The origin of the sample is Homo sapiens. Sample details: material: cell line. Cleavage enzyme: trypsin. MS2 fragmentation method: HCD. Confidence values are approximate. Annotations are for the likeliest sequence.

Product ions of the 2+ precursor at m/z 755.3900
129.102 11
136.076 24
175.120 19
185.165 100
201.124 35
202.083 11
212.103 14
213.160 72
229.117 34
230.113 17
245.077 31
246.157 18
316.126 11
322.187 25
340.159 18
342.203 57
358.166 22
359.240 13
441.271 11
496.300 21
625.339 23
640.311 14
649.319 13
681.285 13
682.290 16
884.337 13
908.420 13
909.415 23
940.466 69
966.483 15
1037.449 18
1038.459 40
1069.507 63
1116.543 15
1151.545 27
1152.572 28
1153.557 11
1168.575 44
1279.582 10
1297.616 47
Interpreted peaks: y(1) +R 175.120 | y(2) +A 246.157 | y(3) +L 359.240 | y(4) +H 496.300 | y(5) +E 625.339 | y(7) +WE 940.466 | y(8) +E 1069.507 | y(9) +V 1168.575 | y(10) +E 1297.616 | y(10)++ 649.319 | b(2) +LV 213.160 | b(3) +E 342.203 | b(4) +V 441.271 | b(9) 1151.545 | y(10)-H2O++ 640.311 | a(2) 185.165 | int VE-CO 201.124 | int VE 229.117 | int HLA 322.187
Peptide call: LVEVEWEEHLAR
Chance of being right: 99%
Could also be: nothing close
Modifications: none; Formula: C68H104N18O21; Calculated mass: 1508.7623 Da; Error: +2.1 ppm; Neutral mass: 1508.765 Da; Residues the ladder does not order: L1-V2, W6-E7